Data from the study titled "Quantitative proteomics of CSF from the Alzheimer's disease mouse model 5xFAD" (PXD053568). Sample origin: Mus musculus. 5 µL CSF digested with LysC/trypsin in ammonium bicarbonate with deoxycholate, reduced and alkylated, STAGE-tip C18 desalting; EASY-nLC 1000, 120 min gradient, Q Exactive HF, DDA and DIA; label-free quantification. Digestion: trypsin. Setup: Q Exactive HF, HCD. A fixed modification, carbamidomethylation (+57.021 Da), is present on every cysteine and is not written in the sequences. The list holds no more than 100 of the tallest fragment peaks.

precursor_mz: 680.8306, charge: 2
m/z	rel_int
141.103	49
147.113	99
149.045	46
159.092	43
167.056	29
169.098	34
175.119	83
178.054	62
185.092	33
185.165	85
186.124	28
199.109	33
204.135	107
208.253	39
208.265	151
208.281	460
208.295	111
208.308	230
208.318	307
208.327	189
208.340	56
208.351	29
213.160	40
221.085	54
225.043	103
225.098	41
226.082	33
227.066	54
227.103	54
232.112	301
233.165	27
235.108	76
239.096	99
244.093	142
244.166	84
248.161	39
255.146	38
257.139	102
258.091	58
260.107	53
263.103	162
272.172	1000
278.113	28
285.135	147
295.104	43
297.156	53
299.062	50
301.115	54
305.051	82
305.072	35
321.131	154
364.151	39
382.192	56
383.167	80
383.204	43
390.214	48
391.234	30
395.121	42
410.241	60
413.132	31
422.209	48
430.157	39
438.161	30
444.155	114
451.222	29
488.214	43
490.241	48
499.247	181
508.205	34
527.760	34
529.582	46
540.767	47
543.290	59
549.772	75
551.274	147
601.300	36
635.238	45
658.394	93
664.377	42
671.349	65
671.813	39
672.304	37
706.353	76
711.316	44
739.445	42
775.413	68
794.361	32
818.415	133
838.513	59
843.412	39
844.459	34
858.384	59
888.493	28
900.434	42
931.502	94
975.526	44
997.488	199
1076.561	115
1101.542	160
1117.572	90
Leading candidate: DQGELFQGVDPR - confident
Formula: C58H89N17O21 | Monoisotopic mass: 1359.6419 Da | Mass error: +3.5 ppm | Intensity explained: 22% | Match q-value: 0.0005 | Source protein: Neurosecretory protein VGF (Vgf, Q0VGU4) | Position in protein: 70-81 | Precursor neutral mass: 1359.647 Da | Specificity: one end was not made by the enzyme | Order not shown by the fragments: D1-Q2, G8-D10
Peak annotations:
175.119,y1
226.082,b2-H2O
227.066,b2-NH3
244.093,b2
255.146,y2-NH3
272.172,y2
301.115,b3
413.132,b4-NH3
430.157,b4
543.290,y5
671.349,y6
818.415,y7
931.502,y8
1117.572,y10